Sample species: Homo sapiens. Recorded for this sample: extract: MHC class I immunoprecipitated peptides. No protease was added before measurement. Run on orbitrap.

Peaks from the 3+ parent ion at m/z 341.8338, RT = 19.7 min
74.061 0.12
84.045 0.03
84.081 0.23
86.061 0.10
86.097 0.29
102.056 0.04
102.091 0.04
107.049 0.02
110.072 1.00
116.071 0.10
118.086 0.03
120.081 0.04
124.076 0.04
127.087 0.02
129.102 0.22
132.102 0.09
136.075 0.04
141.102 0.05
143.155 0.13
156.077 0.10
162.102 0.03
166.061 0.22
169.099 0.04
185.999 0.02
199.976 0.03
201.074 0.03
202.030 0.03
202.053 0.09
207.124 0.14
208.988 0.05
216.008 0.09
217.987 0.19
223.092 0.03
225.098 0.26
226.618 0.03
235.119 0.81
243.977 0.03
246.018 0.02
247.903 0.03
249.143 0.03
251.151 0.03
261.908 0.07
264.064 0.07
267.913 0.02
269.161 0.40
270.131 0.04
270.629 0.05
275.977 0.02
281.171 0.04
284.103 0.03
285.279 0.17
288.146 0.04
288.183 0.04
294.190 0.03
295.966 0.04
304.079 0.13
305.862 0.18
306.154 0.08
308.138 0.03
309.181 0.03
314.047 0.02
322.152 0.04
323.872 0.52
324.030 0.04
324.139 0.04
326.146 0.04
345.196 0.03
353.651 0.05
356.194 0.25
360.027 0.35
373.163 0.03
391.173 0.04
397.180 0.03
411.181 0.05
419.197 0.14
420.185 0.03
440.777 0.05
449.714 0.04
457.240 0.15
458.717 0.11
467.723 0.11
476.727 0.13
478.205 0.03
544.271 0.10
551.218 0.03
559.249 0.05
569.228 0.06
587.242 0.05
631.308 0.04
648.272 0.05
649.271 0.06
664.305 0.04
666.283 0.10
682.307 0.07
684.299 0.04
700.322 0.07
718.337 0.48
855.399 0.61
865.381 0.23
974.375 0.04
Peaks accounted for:
  74.06 T immonium
  86.10 L/I immonium
  110.07 H immonium
  132.10 y1
  141.10 a2
  169.10 b2
  251.15 y2-H2O
  269.16 y2
  288.15 b3-H2O
  306.15 b3
  308.14 internal TSH-H2O
  322.15 internal PHS
  326.15 internal TSH
  356.19 y3
  419.20 y8-H2O++
  457.24 y4
  467.72 y9-H2O++
  476.73 y9++
  544.27 y5
  631.31 y6
  700.32 y7-H2O
  718.34 y7
  855.40 y8
Match: APHSSSTSHL (prob. 99%)
Theoretical neutral mass: 1022.4781 Da
Protein's organism: Homo sapiens
Residues the ladder does not order: none